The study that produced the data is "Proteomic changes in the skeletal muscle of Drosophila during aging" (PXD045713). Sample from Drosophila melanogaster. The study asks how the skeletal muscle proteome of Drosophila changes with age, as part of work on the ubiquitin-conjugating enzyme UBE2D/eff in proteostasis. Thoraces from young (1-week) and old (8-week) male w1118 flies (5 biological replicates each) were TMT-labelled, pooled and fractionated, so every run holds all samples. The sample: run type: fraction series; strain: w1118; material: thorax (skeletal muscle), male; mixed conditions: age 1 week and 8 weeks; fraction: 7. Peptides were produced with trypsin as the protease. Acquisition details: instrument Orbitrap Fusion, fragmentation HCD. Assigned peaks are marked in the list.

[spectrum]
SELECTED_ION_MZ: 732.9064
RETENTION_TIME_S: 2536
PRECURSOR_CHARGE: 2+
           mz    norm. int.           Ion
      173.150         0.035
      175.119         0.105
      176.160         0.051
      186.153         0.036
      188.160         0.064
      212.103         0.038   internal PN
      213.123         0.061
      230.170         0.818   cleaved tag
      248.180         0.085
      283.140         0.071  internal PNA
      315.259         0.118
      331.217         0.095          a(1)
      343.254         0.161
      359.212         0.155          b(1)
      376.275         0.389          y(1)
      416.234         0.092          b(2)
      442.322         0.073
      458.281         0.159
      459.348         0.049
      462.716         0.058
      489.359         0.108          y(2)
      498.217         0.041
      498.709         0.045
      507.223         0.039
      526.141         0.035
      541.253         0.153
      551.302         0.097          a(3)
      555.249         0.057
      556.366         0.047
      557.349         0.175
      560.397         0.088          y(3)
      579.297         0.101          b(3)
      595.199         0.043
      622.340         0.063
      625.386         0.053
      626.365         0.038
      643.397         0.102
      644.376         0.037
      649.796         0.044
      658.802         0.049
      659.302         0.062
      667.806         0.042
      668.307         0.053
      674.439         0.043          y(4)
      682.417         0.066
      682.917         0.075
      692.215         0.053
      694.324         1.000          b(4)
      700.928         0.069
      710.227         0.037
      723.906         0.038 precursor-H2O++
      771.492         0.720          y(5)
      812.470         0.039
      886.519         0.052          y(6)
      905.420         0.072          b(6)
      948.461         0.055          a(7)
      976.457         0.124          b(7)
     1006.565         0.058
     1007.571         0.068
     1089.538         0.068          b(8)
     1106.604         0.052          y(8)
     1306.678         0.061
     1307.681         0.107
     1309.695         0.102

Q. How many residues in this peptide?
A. 9 residues long.

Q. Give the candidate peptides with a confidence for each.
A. (+229.16)-EGYDPNAIK(+229.16) 99%

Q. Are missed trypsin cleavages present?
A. No site was missed.

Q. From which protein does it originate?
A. long-chain-fatty-acid--CoA ligase (Fatp1, E1JHE4), residues 708 to 716.

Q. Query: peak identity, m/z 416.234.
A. m/z: 416.234 | Ion: b(2) | Description: the first 2 residues (EG), charge 1+

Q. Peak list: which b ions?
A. b1, b2, b3, b4, b6, b7 and b8.